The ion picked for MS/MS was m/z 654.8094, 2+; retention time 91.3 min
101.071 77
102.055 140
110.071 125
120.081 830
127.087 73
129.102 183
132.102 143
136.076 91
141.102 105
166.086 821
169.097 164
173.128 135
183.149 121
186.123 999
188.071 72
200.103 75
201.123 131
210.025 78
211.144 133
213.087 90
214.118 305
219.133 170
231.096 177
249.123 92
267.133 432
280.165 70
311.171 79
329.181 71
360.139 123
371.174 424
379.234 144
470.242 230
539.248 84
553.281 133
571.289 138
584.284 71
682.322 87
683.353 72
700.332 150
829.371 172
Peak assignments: [(166.09, "y(1) +F"), (267.13, "y(2) +T"), (214.12, "b(2) +NV"), (311.17, "b(3) +P"), (584.28, "b(5) +LC[Carbamidomethyl]"), (683.35, "b(6) +V"), (249.12, "y(2)-H2O"), (186.12, "a(2)"), (173.13, "int(VT-CO)"), (183.15, "int(PL-CO)"), (201.12, "int(VT)"), (211.14, "int(PL)"), (213.09, "int(TE-H2O)"), (231.10, "int(TE)"), (360.14, "int(TEE)"), (371.17, "int(PLC[Carbamidomethyl])"), (470.24, "int(VPLC[Carbamidomethyl])"), (571.29, "int(PLC[Carbamidomethyl]VT)"), (700.33, "int(PLC[Carbamidomethyl]VTE)"), (102.06, "imm(E)"), (120.08, "imm(F)")]
Proposed peptide: NVPLC[Carbamidomethyl]VTEETF (99%)
Theoretical neutral mass: 1307.6068 Da
Error: -1.9 ppm
Matched intensity: 73%
Protein match: Heterogeneous nuclear ribonucleoprotein L-like (HNRNPLL, Q8WVV9)
Organism: Homo sapiens
Order not fixed by the main ion series: N1-V2, L4-C5, T7-E9

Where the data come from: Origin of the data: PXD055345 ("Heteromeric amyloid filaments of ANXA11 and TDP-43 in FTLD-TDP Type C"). Source organism: Homo sapiens. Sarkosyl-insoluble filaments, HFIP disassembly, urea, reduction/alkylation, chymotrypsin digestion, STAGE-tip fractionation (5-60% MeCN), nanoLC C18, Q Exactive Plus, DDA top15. Sample details: material: prefrontal cortex, sarkosyl-insoluble filament extract; clinical group: FTLD-TDP type C; extract: sarkosyl-insoluble, chymotrypsin digest; fraction: 1. The protease here was chymotrypsin. Mass spectrometer Q Exactive Plus, fragmentation HCD.